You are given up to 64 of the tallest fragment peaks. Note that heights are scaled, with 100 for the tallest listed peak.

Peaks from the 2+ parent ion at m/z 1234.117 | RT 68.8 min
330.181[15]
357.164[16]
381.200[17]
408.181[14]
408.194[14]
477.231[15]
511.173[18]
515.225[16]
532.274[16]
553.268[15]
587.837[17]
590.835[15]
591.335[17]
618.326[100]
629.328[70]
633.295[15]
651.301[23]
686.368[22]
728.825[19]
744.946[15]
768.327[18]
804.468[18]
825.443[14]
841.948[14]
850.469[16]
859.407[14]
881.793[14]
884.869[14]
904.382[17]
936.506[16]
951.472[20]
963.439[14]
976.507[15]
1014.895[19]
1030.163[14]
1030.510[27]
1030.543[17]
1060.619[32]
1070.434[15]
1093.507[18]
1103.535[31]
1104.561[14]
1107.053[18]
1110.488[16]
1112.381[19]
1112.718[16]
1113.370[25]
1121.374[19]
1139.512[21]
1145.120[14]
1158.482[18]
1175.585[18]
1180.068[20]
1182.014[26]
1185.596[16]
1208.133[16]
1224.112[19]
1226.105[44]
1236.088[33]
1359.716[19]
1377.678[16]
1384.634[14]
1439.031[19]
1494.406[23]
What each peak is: 532.27 = y(4), 629.33 = y(5), 1030.51 = y(17)^2+, 1185.60 = y(19)^2+, 408.19 = b(3), 618.33 = b(5), 1384.63 = b(11)
Leading candidate: PYFPIPEEYTFIQNVPLEDR
Confidence: 0.40
Observed mass: 2466.219 Da

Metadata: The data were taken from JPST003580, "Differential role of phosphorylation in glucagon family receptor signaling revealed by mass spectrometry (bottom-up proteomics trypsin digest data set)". Sample from Homo sapiens. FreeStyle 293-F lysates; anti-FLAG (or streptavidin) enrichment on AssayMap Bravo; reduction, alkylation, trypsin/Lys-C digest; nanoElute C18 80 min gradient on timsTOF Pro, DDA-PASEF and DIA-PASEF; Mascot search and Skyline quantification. Recorded for this sample: strain: FreeStyle 293-F; material: cells; treatment: vehicle (DMSO); time: 10 min. The protease used was trypsin.